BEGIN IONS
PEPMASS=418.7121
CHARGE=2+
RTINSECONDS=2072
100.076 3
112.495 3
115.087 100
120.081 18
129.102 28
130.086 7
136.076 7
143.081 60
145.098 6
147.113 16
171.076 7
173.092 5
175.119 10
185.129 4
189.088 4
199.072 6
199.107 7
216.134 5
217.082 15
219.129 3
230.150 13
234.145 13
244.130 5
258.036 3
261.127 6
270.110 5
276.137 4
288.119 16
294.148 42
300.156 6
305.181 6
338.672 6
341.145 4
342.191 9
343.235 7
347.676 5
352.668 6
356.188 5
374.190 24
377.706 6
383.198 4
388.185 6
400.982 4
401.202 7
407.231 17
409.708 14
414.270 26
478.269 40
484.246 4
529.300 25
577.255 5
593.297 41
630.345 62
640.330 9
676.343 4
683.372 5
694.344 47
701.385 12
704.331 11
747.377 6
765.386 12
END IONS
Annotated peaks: 147.113 = y1, 294.148 = y2, 407.231 = y3, 478.269 = y4, 593.297 = y5, 694.344 = y6, 347.676 = y6++, 765.386 = y7, 383.198 = y7++, 143.081 = b2, 244.130 = b3, 129.102 = y1-H2O, 130.086 = y1-NH3, 230.150 = y2-CH4SO, 276.137 = y2-H2O, 343.235 = y3-CH4SO, 414.270 = y4-CH4SO, 529.300 = y5-CH4SO, 630.345 = y6-CH4SO, 338.672 = y6-H2O++, 701.385 = y7-CH4SO, 747.377 = y7-H2O, 374.190 = y7-H2O++, 341.145 = b4-H2O, 115.087 = a2, 216.134 = a3, 409.708 = parent-H2O++, 145.098 = int. AT-CO, 173.092 = int. AT, 185.129 = int. AL, 189.088 = int. TD-CO, 199.072 = int. TD-H2O, 217.082 = int. TD, 261.127 = int. LM(+15.99), 270.110 = int. ATD-H2O, 288.119 = int. ATD, 300.156 = int. DAL, 401.202 = int. TDAL
Match: AATDALM(+15.99)K - 0.99
Mods: oxidation on M7; Error: -1.6 ppm; Backbone bonds with an ion: 7 of 7; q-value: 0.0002

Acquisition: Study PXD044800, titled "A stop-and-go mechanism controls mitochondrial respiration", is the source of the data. Organism(s): Saccharomyces cerevisiae. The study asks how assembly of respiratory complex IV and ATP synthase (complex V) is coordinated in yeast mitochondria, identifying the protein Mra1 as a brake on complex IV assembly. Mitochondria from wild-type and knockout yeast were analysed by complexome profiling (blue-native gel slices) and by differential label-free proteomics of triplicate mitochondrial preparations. Recorded for this sample: material: mitochondria. The digest was prepared with trypsin. Instrument = Orbitrap Exploris 480.